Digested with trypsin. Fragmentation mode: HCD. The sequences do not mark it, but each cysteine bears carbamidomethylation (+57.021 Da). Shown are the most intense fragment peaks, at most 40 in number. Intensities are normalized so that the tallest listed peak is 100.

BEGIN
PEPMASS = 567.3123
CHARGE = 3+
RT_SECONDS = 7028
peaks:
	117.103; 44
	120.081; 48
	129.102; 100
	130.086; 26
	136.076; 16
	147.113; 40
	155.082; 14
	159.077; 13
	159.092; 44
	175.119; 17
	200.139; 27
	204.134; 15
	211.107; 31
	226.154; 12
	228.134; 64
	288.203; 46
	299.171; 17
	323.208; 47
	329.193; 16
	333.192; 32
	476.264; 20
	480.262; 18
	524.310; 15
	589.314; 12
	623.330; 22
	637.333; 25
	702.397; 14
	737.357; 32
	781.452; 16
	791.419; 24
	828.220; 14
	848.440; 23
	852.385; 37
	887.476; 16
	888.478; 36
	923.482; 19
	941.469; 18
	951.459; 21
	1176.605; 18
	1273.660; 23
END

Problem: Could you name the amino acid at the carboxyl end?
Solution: Lysine [K].

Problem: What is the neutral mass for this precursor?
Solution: 1698.915 Da, calculated as (m/z − 1.00728) × 3.

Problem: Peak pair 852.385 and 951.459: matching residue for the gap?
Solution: The two peaks differ by 99.074; this matches valine (V), residue mass 99.068.

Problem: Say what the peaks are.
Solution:
ion	m/z
y1+	147.113
y2+	333.192
y3+	480.262
y6+	737.357
y7+	852.385
y8+	951.459
y10+	1176.605
y11+	1273.660
y11++	637.333
b2+	228.134
b3+	299.171
y1-H2O+	129.102
y1-NH3+	130.086
b2-NH3+	211.107
a2+	200.139
int KP	226.154
int KPP	323.208
imm F	120.081
imm W	159.092

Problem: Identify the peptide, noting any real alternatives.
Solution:
1. VQAKPPKVDGAEFWK (99%)

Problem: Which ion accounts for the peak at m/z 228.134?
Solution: Peak at m/z 228.134, assigned b2+: the first 2 residues (VQ), charge 1+.

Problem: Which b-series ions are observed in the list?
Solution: b2 and b3.

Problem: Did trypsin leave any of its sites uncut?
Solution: 1, namely after K7.